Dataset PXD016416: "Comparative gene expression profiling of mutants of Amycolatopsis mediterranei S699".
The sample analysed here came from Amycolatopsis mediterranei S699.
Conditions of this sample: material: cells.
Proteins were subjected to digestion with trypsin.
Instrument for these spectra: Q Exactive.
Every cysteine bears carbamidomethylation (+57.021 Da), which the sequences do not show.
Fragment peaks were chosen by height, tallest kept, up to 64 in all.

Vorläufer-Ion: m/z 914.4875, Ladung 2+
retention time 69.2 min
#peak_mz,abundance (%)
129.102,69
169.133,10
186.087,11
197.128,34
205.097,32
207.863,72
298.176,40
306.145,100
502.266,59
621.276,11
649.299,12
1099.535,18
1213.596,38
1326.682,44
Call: VKPGDAFQGLAELPVTW
Confidence: low
Competing matches: none
Neutral mass: 1826.960 Da
Fragment annotation: int. PV-CO at 169.133, int. QG at 186.087, int. PV at 197.128, y1 at 205.097, int. PVT at 298.176, y2 at 306.145, y4 at 502.266, b13 at 1326.682